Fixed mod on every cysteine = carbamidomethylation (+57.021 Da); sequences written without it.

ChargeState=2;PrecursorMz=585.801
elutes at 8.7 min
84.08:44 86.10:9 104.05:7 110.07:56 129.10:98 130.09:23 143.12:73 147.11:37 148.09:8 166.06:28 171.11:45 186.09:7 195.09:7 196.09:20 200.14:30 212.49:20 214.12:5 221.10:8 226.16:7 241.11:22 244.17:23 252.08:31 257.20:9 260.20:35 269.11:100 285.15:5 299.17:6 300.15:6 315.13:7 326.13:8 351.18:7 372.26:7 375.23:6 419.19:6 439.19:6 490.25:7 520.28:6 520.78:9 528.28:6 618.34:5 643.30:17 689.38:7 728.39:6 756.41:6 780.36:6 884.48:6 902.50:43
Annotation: 147.11 (y1+) | 260.20 (y2+) | 375.23 (y3+) | 490.25 (y4+) | 618.34 (y5+) | 689.38 (y6+) | 902.50 (y9+) | 520.28 (y10++) | 269.11 (b2+) | 326.13 (b3+) | 129.10 (y1-H2O+) | 130.09 (y1-NH3+) | 884.48 (y9-H2O+) | 241.11 (a2+) | 143.12 (internal VA-CO) | 171.11 (internal VA) | 195.09 (internal HG) | 200.14 (internal AK) | 214.12 (internal GGV) | 285.15 (internal GGVA) | 351.18 (internal HGGV) | 84.08 (imm K-NH3) | 86.10 (imm L/I) | 104.05 (imm M) | 110.07 (imm H)
Peptide call: MHGGVAKDDLK
Confidence: near certain
Intensity explained: 73%; Bond coverage: 9 of 10; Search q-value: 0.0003; Protein match: Formate--tetrahydrofolate ligase (fhs, A0A1I7NRS2)

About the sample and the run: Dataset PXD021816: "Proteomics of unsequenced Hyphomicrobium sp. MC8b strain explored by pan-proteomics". Origin (species): Hyphomicrobium sp. MC8b. Sample details: strain: MC8b; material: cells; medium: mineral minimal medium; time: exponential phase; genome: PRJEB40967. Digestion protease: trypsin. Spectrometer: Q Exactive HF.